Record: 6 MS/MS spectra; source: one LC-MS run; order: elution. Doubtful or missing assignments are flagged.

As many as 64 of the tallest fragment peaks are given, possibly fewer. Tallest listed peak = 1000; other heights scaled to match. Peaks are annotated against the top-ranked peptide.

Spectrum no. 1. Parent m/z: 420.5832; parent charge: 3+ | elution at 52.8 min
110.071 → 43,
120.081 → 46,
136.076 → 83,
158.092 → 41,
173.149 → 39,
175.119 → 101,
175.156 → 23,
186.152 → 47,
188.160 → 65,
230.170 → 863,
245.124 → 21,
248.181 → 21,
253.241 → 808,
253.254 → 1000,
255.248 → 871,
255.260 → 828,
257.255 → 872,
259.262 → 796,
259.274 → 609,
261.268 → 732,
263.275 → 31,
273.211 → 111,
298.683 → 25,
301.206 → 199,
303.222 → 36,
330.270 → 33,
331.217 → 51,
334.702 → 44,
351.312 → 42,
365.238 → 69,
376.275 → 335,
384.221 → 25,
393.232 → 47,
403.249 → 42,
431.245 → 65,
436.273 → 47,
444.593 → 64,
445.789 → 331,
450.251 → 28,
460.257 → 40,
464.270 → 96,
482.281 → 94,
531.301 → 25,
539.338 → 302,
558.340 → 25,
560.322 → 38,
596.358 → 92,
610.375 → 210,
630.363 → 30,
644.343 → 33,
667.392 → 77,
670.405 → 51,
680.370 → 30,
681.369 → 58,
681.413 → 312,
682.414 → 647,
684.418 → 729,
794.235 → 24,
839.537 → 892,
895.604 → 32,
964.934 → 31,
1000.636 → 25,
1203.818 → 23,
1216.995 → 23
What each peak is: -
Ranked matches: no confident match
Observed mass: 1258.728 Da

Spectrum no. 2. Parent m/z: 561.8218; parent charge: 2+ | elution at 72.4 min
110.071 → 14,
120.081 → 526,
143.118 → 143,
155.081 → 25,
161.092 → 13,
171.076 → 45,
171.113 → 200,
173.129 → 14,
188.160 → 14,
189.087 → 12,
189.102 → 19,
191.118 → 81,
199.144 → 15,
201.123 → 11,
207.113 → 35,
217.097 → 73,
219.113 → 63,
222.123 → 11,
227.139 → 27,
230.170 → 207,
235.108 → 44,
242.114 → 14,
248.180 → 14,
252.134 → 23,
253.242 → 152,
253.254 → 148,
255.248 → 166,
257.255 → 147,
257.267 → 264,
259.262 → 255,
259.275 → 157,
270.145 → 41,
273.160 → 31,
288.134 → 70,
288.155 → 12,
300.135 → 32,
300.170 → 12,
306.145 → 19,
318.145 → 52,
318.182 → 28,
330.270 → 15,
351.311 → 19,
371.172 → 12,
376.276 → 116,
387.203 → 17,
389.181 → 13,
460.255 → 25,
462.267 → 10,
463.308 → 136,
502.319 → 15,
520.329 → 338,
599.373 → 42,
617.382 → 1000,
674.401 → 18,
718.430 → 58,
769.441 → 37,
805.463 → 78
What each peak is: -
Ranked matches: not identified
Observed mass: 1121.629 Da

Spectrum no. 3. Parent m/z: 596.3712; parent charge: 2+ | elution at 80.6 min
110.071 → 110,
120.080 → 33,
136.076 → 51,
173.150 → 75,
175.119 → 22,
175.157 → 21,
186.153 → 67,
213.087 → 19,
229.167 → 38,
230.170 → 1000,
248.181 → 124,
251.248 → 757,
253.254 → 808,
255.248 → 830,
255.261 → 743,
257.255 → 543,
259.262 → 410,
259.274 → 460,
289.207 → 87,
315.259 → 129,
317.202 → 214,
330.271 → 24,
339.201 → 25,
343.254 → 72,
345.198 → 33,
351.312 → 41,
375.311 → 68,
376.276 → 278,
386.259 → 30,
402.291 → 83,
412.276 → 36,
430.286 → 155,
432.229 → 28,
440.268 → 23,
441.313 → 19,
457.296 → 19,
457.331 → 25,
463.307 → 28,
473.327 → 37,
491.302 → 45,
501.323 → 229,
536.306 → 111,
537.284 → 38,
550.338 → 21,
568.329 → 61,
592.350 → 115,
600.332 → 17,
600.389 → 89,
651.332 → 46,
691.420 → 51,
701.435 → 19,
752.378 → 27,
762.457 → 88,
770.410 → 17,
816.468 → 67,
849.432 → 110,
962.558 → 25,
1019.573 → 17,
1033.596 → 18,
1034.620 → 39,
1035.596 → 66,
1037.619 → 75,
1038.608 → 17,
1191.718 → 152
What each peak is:
  376.276 y1 +K(tmt)
  491.302 y2 +D
  592.350 y3 +T
  691.420 y4 +V
  762.457 y5 +A
  317.202 b1 +(tmt)-S
  430.286 b2 +I
  501.323 b3 +A
  600.389 b4 +V
  701.435 b5 +T
  816.468 b6 +D
  412.276 b2-H2O
  289.207 a1
  402.291 a2
  473.327 a3
  230.170 whole tag
Ranked matches: {"(tmt)-SIAVTDK(tmt)": "85%"}
Modifications: a TMT 6/10/11-plex tag on the N-terminus and a TMT 6/10/11-plex tag on K7 | Molecular formula: C47[13C]8H96N10[15N]2O16 | Error: +0.2 ppm | Cleavages seen: 6 of 6 | Source protein: Myosin I (MGAL_10B026150, A0A8B6BZN5) | Residues: 1597-1603 | Observed mass: 1190.728 Da

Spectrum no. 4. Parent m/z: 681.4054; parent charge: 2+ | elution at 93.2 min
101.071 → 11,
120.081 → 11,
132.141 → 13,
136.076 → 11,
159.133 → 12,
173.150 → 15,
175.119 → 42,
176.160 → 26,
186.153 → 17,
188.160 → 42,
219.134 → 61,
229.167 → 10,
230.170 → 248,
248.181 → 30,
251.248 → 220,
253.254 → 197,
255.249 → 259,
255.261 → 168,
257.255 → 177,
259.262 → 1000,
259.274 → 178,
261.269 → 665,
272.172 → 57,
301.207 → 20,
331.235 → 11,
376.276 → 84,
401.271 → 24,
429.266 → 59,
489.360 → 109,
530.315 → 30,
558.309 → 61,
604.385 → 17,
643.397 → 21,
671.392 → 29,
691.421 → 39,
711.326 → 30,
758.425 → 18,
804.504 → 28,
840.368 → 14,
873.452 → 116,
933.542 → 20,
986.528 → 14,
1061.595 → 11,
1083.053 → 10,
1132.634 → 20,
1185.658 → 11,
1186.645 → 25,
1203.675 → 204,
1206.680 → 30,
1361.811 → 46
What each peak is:
  376.276 y1 +K(tmt)
  489.360 y2 +L
  604.385 y3 +D
  691.421 y4 +S
  804.504 y5 +L
  558.309 b3 +(tmt)-NDV
  671.392 b4 +L
  758.425 b5 +S
  873.452 b6 +D
  986.528 b7 +L
  530.315 a3
  643.397 a4
  1361.811 prec
  230.170 whole tag
Ranked matches: {"(tmt)-NDVLSDLK(tmt)": "80%"}
Observed mass: 1360.796 Da

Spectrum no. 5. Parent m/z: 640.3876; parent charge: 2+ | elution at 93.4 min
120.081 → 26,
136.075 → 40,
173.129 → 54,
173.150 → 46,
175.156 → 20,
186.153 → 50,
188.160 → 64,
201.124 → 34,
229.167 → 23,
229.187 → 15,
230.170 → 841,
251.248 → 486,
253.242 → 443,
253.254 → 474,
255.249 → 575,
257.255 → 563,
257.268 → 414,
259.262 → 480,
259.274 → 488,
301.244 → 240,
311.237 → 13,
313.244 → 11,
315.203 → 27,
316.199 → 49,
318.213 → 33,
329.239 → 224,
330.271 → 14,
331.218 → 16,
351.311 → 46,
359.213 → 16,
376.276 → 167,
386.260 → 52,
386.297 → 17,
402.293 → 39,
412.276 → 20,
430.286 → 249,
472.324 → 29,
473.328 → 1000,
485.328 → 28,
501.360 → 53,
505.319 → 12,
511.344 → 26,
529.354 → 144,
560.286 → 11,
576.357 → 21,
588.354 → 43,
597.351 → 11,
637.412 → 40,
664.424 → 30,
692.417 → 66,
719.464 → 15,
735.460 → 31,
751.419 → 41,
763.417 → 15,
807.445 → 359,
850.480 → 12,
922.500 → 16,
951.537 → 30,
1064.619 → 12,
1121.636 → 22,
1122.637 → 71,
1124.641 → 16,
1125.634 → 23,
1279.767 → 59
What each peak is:
  376.276 y1 +K(tmt)
  473.328 y2 +P
  588.354 y3 +D
  751.419 y4 +Y
  850.480 y5 +V
  951.537 y6 +T
  329.239 b1 +(tmt)-V
  430.286 b2 +T
  529.354 b3 +V
  692.417 b4 +Y
  807.445 b5 +D
  412.276 b2-H2O
  511.344 b3-H2O
  301.244 a1
  402.293 a2
  501.360 a3
  664.424 a4
  1279.767 prec
  136.075 Y immonium
  230.170 whole tag
Ranked matches: {"(tmt)-VTVYDPK(tmt)": "90%"}
Modifications: a TMT 6/10/11-plex tag on the N-terminus and a TMT 6/10/11-plex tag on K7 | Molecular formula: C54[13C]8H100N10[15N]2O16 | Error: +1.3 ppm | Cleavages seen: 6 of 6 | Observed mass: 1278.761 Da

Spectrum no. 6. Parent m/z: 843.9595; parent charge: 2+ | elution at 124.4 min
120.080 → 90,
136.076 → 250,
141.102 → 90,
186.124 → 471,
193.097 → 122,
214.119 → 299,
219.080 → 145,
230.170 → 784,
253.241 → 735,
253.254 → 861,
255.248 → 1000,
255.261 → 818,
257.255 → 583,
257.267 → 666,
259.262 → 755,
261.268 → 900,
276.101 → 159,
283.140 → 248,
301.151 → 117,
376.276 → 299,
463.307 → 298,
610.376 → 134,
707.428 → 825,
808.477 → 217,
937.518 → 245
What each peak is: -
Ranked matches: unassigned
Observed mass: 1685.904 Da

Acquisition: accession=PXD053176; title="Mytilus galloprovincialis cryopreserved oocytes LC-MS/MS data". The sample was taken from Mytilus galloprovincialis. Sample conditions: material: oocytes; multiplexed conditions: seawater control, DMSO 1.5 M, ethylene glycol 1.5 M, each cryoprotectant with flash freezing or monitored slow freezing; fraction: 4. Proteins were subjected to digestion with trypsin. Acquired on LTQ Orbitrap Elite.